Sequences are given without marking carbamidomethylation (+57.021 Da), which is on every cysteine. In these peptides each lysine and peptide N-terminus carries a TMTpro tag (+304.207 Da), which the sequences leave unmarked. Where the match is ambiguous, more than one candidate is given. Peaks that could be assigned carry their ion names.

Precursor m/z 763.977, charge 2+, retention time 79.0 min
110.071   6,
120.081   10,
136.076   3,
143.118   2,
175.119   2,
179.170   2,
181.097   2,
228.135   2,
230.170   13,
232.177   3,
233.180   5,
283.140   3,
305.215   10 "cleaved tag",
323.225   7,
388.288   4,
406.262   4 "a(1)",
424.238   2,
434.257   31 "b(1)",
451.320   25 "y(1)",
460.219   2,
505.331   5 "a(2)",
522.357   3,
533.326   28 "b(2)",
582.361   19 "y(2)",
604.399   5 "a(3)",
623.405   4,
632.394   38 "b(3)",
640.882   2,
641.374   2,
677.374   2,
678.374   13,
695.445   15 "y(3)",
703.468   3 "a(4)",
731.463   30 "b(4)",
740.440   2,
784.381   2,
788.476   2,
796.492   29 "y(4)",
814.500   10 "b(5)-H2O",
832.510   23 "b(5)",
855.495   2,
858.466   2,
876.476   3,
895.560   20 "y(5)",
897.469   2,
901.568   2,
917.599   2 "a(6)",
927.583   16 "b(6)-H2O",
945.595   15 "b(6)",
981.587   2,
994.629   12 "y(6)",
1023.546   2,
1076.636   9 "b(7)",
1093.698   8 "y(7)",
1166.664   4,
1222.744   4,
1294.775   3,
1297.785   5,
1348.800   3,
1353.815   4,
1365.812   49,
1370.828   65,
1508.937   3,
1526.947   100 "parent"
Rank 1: EVVVTLMK
Confidence: high
Not ruled out: none in contention
Modified residues: only the fixed ones | Explained intensity: 65% | Protein's organism: Rattus norvegicus | Residues whose order the peaks leave open: none
Likely interfering peptide: STGGAPTFNVTVTMTAK (3+, m/z 764.42): 522.357 y(2), 623.405 y(3), 678.374 b(5), 855.495 y(5), 876.476 b(7), 1023.546 b(8)

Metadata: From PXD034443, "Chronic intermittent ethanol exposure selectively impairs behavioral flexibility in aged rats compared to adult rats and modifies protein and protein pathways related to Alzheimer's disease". The biological source of the sample is Rattus norvegicus. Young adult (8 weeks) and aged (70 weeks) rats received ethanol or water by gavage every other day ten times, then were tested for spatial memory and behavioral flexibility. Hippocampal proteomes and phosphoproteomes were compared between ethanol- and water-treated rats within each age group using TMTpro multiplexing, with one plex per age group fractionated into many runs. The enzyme used for digestion was trypsin. Acquisition was done on Q Exactive HF.